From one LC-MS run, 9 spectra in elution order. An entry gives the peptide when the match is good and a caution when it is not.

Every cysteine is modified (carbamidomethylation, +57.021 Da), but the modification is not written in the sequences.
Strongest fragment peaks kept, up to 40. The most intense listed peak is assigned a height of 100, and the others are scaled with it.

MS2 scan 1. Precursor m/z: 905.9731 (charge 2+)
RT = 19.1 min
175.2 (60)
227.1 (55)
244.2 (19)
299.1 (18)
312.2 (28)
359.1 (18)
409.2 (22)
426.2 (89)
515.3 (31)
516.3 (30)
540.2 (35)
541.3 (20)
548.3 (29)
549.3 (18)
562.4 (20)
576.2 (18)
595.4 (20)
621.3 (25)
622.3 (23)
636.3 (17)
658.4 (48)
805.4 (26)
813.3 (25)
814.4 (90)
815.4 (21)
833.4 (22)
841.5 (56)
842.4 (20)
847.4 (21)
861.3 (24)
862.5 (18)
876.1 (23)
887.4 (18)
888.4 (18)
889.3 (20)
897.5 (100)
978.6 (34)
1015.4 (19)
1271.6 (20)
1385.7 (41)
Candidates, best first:
#1 SRPLANGHPILNN(+0.98)NHR | low
#2 SRPLANGHPILN(+0.98)NNHR | low
From protein: Ceramide synthase 2 (CERS2, Q96G23)
Peak labels, taking the likeliest candidate: 175.2: y1, 227.1: b2-NH3, 244.2: b2, 312.2: y2, 409.2: y3-NH3, 426.2: y3, 621.3: b6-H2O, 805.4: a8, 833.4: b8, 978.6: y8, 1385.7: b13

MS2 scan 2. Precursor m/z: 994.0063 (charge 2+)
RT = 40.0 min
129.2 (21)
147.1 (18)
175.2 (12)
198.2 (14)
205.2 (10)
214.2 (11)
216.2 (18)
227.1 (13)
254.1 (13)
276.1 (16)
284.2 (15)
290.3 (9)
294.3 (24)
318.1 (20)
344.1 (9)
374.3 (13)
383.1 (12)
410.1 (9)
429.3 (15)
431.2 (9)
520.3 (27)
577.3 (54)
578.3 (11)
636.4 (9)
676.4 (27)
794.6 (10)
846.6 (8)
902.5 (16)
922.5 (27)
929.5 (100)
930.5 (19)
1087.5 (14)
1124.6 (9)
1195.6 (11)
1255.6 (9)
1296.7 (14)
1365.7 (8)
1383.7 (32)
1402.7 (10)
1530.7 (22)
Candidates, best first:
#1 KSQIFSTASDNQPTVTIK plus a sodium ion in place of a proton (+21.982 Da), site not determined | high
From protein: Endoplasmic reticulum chaperone BiP (HSPA5, P11021)
Peak labels: 129.2: y1-H2O, 147.1: y1, 198.2: b2-H2O, 216.2: b2, 344.1: b3, 429.3: a4, 846.6: b8-NH3, 922.5: a9, 929.5: y17++, 1087.5: b10, 1124.6: y10, 1195.6: y11, 1296.7: y12, 1365.7: y13-H2O, 1383.7: y13, 1530.7: y14

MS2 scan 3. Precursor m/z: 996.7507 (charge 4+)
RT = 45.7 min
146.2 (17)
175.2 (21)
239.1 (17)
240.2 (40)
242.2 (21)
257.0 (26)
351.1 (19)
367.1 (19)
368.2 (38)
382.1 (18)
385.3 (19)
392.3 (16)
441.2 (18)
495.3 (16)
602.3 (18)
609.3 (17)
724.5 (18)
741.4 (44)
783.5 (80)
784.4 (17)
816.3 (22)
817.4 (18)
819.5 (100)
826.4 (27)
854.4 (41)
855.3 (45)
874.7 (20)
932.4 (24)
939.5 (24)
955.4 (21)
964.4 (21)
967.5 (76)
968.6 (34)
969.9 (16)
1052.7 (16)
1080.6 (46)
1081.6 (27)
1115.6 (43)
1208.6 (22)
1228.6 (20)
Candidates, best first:
#1 RAQQEQLLLQKQLQ(+0.98)QQQQQPPSQLCTAPASSHER | very low
#2 RAQQEQLLLQKQLQQ(+0.98)QQQQPPSQLCTAPASSHER | very low
#3 RAQQEQLLLQKQLQQQQQQ(+0.98)PPSQLCTAPASSHER | very low
#4 RAQQEQLLLQKQ(+0.98)LQQQQQQPPSQLCTAPASSHER | very low
Peak labels, taking the likeliest candidate: 175.2: y1, 392.3: y7++, 441.2: y3, 741.4: b6, 783.5: y7, 784.4: y7 isotope, 819.5: y15++, 854.4: y8 or b7, 955.4: y9, 967.5: b8, 968.6: b8 isotope, 1080.6: b9, 1081.6: b9 isotope, 1115.6: y10, 1208.6: b10, 1228.6: y11

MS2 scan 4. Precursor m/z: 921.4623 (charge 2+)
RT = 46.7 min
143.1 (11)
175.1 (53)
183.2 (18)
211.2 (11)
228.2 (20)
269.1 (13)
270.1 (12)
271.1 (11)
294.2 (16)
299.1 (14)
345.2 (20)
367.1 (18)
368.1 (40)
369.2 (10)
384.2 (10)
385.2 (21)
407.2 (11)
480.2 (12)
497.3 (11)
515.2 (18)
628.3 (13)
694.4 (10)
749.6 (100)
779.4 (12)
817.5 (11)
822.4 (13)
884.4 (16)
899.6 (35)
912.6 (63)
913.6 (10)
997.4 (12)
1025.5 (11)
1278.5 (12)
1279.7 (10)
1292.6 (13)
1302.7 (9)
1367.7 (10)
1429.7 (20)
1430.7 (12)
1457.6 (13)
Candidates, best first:
#1 AASDIAMTELPPTHPIR and a sodium ion in place of a proton (+21.982 Da), position not fixed by the fragments | low
Peak labels: 143.1: b2, 175.1: y1, 367.1: b4, 368.1: y3-NH3, 369.2: y3-NH3 isotope, 385.2: y3, 480.2: b5, 817.5: y7, 884.4: a9, 912.6: precursor-H2O++, 997.4: a10, 1025.5: b10, 1292.6: a13, 1302.7: b13-H2O, 1429.7: a14, 1457.6: b14

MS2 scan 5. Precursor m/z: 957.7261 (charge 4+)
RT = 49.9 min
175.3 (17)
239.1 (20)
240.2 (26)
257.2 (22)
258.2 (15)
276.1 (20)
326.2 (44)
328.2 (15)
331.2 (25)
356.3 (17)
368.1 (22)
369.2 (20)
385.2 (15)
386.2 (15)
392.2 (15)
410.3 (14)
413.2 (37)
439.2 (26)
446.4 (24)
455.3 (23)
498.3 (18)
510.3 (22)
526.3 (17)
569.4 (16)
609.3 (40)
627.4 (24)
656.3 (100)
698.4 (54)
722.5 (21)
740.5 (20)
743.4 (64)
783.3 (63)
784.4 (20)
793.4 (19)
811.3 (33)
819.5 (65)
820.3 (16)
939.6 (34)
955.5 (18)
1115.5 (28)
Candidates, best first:
#1 AQQEQLLLQKQLQQQQQQ(+0.98)PPSQLCTAPASSHER | very low
#2 AQQEQLLLQKQLQ(+0.98)QQQQQPPSQLCTAPASSHER | very low
#3 AQQEQLLLQKQ(+0.98)LQQQQQQPPSQLCTAPASSHER | very low
#4 AQQEQLLLQKQLQQ(+0.98)QQQQPPSQLCTAPASSHER | very low
Peak labels, taking the likeliest candidate: 175.3: y1, 328.2: b3, 392.2: y7++, 439.2: b4-H2O, 698.4: b6, 722.5: y13++, 783.3: y7, 784.4: y7 isotope, 793.4: b7-H2O, 811.3: b7, 819.5: y15++, 955.5: y9, 1115.5: y10

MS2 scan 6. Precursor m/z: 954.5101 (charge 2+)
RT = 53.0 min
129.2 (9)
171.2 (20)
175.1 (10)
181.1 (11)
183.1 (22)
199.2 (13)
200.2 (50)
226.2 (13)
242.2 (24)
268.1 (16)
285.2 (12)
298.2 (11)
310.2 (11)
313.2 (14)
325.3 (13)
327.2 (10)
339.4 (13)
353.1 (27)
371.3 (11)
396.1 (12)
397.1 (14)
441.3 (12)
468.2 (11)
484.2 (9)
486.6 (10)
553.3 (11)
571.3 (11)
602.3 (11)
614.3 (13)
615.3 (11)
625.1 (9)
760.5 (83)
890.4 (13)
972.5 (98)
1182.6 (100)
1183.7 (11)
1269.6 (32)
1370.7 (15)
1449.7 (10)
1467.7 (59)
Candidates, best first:
#1 AQLGAPTSPIPDSAIVNTR | very high
From protein: tRNA endonuclease ANKZF1 (ANKZF1, Q9H8Y5)
Peak labels: 175.1: y1, 183.1: b2-NH3, 200.2: b2, 285.2: a3, 313.2: b3, 353.1: b4-NH3, 441.3: b5, 602.3: y5, 760.5: y7, 972.5: y9, 1182.6: y11, 1183.7: y11 isotope, 1269.6: y12, 1370.7: y13, 1449.7: y14-H2O, 1467.7: y14

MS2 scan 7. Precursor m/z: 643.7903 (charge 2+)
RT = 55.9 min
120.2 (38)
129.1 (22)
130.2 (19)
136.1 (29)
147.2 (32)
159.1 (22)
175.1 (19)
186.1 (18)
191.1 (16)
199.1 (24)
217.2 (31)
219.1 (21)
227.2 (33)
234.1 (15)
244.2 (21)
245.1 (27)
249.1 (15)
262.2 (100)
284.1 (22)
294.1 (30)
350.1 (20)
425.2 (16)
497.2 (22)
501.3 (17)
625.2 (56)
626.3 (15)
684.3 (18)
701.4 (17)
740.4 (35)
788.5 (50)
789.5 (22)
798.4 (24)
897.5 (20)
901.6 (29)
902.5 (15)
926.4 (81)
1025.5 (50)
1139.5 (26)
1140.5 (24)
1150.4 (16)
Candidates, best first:
#1 FNVWDVGGQDK with a sodium ion in place of a proton (+21.982 Da); the site is not settled | high
From protein: ADP-ribosylation factor 6 (ARF6, P62330)
Peak labels: 129.1: y1-H2O, 147.2: y1, 159.1: W immonium, 234.1: a2, 244.2: b2-H2O or y2-H2O, 245.1: b2-NH3, 262.2: y2 or b2, 684.3: b5, 740.4: y7, 897.5: b8, 926.4: y8, 1025.5: y9, 1139.5: y10, 1140.5: b10

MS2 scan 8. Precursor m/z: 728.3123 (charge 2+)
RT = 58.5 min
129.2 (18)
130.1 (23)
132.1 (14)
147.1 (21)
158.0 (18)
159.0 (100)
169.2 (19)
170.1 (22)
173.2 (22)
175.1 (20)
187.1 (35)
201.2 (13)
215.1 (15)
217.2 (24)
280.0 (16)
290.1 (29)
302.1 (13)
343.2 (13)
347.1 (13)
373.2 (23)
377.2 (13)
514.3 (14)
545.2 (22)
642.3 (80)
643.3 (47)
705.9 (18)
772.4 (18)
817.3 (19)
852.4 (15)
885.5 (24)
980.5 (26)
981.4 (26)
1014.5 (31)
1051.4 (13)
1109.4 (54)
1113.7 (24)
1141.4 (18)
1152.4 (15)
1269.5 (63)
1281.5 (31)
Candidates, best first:
#1 WCEYGLTFTEK + a sodium ion in place of a proton (+21.982 Da) (site open) | high
From protein: Non-selective voltage-gated ion channel VDAC2 (VDAC2, P45880)
Peak labels: 129.2: y1-H2O, 130.1: y1-NH3, 147.1: y1, 280.0: y2-H2O, 347.1: b2, 817.3: y7, 980.5: y8, 1109.4: y9, 1269.5: y10

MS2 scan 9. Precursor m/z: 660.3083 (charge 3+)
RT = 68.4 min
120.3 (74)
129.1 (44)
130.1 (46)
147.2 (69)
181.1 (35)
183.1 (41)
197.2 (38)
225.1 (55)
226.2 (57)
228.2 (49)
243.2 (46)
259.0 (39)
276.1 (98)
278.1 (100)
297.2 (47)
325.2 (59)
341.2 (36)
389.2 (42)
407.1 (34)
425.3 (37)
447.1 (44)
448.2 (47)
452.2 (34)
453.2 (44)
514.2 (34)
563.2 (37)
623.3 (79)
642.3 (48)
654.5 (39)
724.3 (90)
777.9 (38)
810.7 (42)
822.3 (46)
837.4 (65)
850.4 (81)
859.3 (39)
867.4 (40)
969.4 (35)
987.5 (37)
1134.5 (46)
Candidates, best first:
#1 QNVQVFEFQLTSEEMK with a sodium ion in place of a proton (+21.982 Da); the site is not settled | low
Peak labels: 120.3: F immonium, 129.1: y1-H2O, 147.2: y1, 243.2: b2, 278.1: y2, 407.1: y3, 654.5: precursor-H2O+++, 859.3: y7, 987.5: y8, 1134.5: y9

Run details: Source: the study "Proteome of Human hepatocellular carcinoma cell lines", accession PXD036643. Source organism: Homo sapiens. Recorded for this sample: run type: fraction series; strain: HCCLM3; material: cultured cells; health: hepatocellular carcinoma; medium: DMEM with 10% fetal bovine serum; extract: whole-cell lysate tryptic peptides, high-pH reversed-phase fractionated; fraction: 4. The peptides result from digestion with trypsin. MS/MS on Q Exactive HF, fragmentation by HCD. Fragment masses are of low resolution, good to about 0.5 m/z.